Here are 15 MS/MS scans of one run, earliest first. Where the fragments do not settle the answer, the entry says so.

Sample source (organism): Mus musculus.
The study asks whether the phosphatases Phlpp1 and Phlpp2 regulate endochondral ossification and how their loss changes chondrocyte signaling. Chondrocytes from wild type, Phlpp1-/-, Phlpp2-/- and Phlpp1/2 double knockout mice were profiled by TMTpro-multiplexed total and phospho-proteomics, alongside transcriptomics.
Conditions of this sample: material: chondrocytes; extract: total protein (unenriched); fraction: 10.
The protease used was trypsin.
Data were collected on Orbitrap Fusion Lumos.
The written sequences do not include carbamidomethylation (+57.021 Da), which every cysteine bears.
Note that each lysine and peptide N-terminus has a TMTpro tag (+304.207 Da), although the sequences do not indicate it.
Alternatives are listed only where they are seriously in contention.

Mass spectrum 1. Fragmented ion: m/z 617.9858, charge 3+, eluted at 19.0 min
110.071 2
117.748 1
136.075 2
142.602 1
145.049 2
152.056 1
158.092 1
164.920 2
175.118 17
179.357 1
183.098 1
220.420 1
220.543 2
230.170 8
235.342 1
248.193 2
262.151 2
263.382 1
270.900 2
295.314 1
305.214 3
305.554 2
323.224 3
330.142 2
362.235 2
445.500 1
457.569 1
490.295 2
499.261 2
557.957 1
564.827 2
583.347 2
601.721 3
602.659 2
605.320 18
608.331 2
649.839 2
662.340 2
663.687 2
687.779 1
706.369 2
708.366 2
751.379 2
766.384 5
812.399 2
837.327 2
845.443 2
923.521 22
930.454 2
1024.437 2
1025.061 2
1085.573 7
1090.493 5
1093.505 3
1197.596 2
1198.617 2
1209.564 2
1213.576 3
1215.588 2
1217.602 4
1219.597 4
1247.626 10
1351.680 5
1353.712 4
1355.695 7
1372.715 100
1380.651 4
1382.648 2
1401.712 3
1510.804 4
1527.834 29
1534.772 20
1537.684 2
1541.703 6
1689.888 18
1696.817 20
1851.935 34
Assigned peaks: none
Proposed sequence: no confident match

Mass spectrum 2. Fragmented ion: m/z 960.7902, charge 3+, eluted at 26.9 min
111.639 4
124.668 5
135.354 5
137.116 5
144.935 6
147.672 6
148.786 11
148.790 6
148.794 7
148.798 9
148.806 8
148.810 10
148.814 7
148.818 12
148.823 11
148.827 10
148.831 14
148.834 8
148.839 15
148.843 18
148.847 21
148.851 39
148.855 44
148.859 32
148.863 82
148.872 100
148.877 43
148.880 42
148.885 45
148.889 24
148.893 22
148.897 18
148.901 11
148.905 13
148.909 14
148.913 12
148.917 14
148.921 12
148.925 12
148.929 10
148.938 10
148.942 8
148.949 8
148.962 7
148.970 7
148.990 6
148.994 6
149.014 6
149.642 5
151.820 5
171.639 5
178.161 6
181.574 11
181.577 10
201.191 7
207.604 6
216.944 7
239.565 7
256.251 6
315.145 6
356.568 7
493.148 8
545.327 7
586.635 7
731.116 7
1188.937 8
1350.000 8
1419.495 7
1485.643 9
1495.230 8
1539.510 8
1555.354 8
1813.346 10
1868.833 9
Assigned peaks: none
Proposed sequence: no reliable match

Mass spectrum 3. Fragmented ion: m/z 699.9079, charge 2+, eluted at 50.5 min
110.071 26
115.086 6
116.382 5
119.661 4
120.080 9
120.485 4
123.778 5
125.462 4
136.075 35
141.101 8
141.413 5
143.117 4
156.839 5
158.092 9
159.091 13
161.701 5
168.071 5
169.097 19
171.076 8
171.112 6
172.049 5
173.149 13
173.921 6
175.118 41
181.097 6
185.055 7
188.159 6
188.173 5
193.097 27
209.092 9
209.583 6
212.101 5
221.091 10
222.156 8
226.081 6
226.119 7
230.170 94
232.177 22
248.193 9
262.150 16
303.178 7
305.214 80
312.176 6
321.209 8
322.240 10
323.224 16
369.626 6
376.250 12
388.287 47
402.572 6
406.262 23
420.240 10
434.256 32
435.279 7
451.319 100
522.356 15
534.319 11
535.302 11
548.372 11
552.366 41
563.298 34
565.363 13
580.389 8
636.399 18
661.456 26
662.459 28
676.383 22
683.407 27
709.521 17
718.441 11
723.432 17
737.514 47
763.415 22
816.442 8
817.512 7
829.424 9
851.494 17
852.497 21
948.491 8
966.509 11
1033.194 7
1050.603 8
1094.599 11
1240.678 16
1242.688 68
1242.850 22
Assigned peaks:
cleaved tag: 305.214
a1: 406.262
b1: 434.256
y1: 451.319
a2: 535.302
b2: 563.298
y2: 565.363
y3: 636.399
b3: 676.383
y4: 723.432
b4: 763.415
b5-H2O: 816.442
b6: 948.491
Proposed sequence: EELSANK
Estimated confidence: 25%
Runners-up: EESLANK [10%]

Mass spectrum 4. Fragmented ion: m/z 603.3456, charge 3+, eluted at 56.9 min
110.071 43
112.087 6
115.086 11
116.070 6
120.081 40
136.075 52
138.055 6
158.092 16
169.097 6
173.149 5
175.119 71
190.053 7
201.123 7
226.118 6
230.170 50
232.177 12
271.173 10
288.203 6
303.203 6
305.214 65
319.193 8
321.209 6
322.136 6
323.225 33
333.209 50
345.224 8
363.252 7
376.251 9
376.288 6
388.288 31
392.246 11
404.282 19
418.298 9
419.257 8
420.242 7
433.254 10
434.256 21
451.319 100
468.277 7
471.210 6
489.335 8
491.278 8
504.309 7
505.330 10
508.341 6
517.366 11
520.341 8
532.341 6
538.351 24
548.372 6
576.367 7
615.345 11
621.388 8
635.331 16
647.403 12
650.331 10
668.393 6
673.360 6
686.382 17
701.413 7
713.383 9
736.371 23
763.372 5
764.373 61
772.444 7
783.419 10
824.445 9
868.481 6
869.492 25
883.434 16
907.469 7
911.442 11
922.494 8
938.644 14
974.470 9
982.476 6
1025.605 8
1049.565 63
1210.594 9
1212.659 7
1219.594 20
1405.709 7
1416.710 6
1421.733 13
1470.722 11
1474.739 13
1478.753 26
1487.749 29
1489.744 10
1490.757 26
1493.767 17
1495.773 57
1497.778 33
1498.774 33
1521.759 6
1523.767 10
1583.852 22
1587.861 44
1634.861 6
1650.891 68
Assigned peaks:
Imm-R-NH3: 112.087
Imm-Y: 136.075
cleaved tag: 305.214
b1: 392.246
y1: 451.319
b2: 505.330
b3: 668.393
y3: 701.413
y4: 772.444
b4: 783.419
b5-NH3: 922.494
y6: 1025.605
Proposed sequence: SLYDRPASYK
Estimated confidence: 85%
Runners-up: SLYDRPAYSK [5%]
Theoretical neutral mass: 1807.0125 Da
Mass error: +1.3 ppm

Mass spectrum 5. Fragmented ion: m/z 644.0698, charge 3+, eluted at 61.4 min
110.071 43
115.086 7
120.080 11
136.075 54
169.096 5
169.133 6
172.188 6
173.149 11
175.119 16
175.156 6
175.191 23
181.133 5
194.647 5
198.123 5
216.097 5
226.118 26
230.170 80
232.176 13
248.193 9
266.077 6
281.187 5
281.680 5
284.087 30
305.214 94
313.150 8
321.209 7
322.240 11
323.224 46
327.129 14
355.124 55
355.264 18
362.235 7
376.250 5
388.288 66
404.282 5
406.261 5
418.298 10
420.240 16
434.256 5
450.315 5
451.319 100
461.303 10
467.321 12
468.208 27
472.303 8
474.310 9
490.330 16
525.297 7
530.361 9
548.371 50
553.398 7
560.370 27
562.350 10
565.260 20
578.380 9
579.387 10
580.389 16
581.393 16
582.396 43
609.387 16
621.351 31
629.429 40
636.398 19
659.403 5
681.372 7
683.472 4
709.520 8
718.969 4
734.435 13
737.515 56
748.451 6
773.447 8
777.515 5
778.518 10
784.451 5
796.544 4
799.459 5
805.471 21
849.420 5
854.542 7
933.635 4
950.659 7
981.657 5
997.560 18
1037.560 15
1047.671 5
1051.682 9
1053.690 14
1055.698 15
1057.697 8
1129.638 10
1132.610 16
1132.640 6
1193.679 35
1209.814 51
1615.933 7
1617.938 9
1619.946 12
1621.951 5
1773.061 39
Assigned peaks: none
Proposed sequence: no peptide assigned

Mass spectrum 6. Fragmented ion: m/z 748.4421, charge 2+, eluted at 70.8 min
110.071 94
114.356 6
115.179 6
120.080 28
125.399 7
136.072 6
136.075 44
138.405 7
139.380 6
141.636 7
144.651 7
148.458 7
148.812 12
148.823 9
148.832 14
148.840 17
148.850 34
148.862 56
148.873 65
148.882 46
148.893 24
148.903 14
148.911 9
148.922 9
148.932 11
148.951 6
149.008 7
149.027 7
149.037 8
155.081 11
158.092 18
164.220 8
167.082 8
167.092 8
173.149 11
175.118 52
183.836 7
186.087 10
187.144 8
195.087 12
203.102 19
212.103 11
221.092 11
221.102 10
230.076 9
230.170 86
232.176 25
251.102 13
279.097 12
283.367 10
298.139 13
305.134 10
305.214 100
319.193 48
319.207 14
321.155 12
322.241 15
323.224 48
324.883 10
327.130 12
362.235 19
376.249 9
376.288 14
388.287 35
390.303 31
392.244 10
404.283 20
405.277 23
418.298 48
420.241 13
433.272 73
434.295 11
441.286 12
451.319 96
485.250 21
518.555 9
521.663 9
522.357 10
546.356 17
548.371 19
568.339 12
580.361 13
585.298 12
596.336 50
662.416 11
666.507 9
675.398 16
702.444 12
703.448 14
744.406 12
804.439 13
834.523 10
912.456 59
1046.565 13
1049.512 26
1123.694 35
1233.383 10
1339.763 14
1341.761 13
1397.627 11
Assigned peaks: none
Proposed sequence: unassigned

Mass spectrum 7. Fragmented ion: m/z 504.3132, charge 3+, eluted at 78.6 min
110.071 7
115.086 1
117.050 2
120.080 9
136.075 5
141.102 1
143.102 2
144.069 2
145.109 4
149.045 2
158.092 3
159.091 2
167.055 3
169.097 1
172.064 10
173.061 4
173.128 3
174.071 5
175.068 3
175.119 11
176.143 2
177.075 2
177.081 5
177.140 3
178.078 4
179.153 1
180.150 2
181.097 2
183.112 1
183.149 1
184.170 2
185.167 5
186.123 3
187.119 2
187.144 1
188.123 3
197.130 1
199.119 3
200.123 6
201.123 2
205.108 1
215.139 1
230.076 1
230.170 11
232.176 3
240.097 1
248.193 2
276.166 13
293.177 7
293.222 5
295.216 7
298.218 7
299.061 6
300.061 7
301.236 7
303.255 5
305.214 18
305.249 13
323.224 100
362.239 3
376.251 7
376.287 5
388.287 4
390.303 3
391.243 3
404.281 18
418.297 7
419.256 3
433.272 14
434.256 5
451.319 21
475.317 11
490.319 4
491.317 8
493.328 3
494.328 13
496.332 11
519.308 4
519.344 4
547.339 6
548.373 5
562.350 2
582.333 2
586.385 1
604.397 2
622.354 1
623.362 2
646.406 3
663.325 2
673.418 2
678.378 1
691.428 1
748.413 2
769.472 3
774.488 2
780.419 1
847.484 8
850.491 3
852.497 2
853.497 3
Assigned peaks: none
Proposed sequence: unassigned

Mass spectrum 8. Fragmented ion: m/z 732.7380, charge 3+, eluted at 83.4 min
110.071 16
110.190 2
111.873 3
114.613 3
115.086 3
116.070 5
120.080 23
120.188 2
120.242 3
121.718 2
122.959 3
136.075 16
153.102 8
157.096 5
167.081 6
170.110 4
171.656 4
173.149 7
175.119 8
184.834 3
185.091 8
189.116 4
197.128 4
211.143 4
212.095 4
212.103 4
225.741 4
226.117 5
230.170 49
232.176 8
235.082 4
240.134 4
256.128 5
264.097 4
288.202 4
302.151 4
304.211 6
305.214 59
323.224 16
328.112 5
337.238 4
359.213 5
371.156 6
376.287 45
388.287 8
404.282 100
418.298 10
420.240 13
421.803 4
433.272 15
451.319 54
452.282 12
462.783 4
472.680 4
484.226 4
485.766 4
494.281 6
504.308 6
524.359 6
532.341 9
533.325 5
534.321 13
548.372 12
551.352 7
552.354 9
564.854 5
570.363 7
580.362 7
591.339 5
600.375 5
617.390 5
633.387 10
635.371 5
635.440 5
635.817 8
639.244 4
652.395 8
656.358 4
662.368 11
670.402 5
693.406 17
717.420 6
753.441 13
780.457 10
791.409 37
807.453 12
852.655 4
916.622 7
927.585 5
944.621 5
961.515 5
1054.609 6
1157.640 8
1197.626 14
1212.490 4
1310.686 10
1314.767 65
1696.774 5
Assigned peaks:
cleaved tag: 305.214
b1: 420.240
y1: 451.319
b2: 533.325
y3-NH3: 635.371
y3: 652.395
b3: 662.368
y4: 753.441
b4: 791.409
b6: 961.515
Proposed sequence: DLEELGANPSLTNSK
Estimated confidence: 90%
Theoretical neutral mass: 2195.1931 Da
Mass error: -0.4 ppm

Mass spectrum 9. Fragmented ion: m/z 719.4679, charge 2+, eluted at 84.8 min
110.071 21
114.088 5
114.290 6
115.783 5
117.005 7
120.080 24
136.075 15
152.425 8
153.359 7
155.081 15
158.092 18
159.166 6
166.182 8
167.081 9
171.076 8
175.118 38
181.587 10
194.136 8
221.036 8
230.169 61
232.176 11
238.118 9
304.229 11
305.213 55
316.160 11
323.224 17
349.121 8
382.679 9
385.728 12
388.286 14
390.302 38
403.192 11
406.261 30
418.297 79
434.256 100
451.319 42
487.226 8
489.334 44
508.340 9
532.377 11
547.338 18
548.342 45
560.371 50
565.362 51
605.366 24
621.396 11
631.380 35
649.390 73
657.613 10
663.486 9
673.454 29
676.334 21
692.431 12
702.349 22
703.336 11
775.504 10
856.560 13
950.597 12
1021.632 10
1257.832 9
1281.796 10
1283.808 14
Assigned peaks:
cleaved tag: 305.213
a1: 390.302
b1: 418.297
y1: 451.319
b2: 489.334
y2: 508.340
a3: 532.377
b3: 560.371
y3: 565.362
b4: 673.454
Proposed sequence: IAALTVGGK
Estimated confidence: 85%
Theoretical neutral mass: 1436.9212 Da
Mass error: +0.0 ppm

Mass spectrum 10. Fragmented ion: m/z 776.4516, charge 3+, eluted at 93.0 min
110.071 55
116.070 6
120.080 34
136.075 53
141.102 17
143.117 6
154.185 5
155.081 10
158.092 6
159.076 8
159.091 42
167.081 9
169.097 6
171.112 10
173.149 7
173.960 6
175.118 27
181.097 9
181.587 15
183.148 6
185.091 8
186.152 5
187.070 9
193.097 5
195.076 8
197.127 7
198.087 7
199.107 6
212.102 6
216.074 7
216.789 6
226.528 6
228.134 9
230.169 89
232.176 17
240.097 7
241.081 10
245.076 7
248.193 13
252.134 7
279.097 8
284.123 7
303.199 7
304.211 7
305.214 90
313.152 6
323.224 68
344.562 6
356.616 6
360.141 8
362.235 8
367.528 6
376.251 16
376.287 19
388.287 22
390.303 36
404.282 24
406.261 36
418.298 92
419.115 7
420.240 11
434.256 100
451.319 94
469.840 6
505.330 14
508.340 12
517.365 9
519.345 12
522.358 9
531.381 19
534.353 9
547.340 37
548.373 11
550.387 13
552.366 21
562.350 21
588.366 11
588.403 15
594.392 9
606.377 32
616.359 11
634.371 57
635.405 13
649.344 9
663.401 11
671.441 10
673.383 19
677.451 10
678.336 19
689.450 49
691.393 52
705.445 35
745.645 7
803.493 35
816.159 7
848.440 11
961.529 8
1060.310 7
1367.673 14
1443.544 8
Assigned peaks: none
Proposed sequence: unidentified

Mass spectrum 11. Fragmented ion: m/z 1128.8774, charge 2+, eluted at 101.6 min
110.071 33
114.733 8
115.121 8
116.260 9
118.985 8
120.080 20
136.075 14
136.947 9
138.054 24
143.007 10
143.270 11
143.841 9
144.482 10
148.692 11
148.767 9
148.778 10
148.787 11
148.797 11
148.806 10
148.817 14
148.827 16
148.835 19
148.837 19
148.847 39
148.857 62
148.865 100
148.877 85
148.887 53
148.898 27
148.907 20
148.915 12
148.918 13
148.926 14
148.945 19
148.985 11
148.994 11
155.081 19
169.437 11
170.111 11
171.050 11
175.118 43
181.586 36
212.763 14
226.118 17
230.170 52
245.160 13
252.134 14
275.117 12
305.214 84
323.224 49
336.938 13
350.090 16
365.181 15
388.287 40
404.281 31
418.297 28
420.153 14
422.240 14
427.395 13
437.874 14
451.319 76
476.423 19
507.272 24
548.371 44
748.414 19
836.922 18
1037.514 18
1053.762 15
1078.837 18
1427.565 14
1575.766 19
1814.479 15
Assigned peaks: none
Proposed sequence: not identified

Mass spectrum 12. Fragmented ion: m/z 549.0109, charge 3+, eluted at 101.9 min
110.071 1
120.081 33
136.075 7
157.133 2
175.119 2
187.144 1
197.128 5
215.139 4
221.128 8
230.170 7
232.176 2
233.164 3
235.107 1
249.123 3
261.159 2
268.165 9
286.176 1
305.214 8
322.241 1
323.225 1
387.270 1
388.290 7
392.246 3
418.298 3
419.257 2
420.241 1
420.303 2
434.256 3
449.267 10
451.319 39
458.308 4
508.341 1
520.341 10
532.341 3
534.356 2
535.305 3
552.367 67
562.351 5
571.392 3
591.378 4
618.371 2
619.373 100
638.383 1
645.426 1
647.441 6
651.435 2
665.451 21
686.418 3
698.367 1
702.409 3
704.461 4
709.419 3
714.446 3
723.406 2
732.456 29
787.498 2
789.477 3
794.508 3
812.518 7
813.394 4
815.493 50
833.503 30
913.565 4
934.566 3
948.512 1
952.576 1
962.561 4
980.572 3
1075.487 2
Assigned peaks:
Imm-F: 120.081
int IT-CO: 187.144
int IT-H2O: 197.128
int IT: 215.139
int TF-CO: 221.128
int FL-CO: 233.164
int TF: 249.123
int FL: 261.159
int AIT-H2O: 268.165
int AIT: 286.176
cleaved tag: 305.214
b1: 392.246
b2: 449.267
y1: 451.319
a3: 520.341
y2-H2O: 534.356
y2: 552.367
a4: 591.378
b4: 619.373
y3-H2O: 647.441
y3: 665.451
a5: 704.461
b5-H2O: 714.446
b5: 732.456
y4-H2O: 794.508
y4: 812.518
b6-H2O: 815.493
b6: 833.503
y5: 913.565
a7: 952.576
b7-H2O: 962.561
b7: 980.572
Proposed sequence: SGVAITFLTK
Estimated confidence: 98%
Theoretical neutral mass: 1644.0107 Da
Mass error: +0.1 ppm

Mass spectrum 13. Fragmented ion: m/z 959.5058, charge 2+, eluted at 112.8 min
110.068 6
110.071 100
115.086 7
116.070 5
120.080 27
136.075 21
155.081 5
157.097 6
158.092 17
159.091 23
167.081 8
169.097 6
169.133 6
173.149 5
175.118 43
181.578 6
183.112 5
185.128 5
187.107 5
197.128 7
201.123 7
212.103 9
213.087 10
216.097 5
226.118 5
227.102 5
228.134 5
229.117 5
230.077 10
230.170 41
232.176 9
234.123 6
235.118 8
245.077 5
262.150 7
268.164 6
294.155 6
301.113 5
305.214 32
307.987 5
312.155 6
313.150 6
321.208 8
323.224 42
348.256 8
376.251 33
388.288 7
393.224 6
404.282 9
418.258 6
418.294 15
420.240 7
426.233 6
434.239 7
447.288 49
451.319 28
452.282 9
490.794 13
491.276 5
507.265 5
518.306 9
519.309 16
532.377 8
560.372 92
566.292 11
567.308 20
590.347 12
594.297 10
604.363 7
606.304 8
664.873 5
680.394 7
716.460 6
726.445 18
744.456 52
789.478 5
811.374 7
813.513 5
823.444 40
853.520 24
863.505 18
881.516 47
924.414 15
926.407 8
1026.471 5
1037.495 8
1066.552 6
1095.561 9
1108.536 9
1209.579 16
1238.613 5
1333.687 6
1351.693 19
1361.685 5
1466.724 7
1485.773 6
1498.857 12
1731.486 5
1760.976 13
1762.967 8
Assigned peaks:
Imm-F: 120.080
Imm-Y: 136.075
y1-NH3: 158.092
Imm-W: 159.091
y1: 175.118
cleaved tag: 305.214
y3-NH3: 434.239
b1: 452.282
b2: 567.308
b3: 680.394
y6: 823.444
b7: 1095.561
y10: 1238.613
y11-H2O: 1333.687
y11: 1351.693
y12: 1466.724
Proposed sequence: FDISVNDSVWYLR
Estimated confidence: 70%

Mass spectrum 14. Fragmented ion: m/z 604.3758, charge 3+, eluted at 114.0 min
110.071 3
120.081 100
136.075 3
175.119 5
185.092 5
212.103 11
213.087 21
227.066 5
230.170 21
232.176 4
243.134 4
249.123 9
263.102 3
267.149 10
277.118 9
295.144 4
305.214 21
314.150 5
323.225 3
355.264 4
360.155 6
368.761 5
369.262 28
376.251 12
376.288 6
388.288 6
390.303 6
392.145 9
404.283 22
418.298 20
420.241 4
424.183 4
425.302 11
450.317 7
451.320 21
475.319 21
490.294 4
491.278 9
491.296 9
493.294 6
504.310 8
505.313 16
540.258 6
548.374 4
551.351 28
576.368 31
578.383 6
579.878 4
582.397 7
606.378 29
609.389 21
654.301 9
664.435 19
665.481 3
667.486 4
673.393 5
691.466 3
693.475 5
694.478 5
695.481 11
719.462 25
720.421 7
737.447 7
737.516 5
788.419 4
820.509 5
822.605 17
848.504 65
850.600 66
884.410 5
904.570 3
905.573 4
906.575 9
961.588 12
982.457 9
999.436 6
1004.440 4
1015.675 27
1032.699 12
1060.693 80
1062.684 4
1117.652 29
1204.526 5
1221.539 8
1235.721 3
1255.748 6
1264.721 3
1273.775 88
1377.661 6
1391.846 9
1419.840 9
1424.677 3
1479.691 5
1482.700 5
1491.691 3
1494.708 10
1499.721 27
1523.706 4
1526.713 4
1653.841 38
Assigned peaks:
cleaved tag: 305.214
y1: 451.320
b2: 493.294
a3: 578.383
b3: 606.378
y3: 609.389
a4: 691.466
b4: 719.462
y4-NH3: 720.421
y4: 737.447
a5: 820.509
b5: 848.504
b6: 961.588
Proposed sequence: STLLEILQTGK
Estimated confidence: 90%
Theoretical neutral mass: 1810.1061 Da
Mass error: -0.3 ppm

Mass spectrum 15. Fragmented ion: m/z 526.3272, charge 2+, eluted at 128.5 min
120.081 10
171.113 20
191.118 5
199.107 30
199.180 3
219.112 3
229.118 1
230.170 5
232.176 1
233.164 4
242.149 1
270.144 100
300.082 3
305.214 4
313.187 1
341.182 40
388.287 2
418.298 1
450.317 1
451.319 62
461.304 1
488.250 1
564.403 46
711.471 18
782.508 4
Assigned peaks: none
Proposed sequence: unknown